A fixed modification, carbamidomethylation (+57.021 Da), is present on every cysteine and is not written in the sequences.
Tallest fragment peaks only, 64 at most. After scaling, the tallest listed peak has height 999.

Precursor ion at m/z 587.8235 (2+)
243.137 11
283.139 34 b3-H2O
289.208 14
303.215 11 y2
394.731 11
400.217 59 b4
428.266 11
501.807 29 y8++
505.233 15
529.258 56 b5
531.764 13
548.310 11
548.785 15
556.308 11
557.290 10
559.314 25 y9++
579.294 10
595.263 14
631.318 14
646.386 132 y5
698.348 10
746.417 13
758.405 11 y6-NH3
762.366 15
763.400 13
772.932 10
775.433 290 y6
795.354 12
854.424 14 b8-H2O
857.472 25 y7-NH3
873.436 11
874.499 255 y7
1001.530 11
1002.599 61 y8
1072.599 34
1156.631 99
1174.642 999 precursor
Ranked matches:
* GDKVETELKR, probability 0.99
Monoisotopic mass: 1173.6354 Da
Error: -2.5 ppm
Matched intensity: 84%
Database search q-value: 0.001

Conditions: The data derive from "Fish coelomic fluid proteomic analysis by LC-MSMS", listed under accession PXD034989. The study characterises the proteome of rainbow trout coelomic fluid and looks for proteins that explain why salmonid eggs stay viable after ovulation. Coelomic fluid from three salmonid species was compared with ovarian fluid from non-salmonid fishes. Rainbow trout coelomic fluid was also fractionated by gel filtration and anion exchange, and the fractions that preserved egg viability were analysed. Sample conditions: organism: Oncorhynchus mykiss. Digestion was done with trypsin. Measurements were performed with timsTOF Pro as the instrument.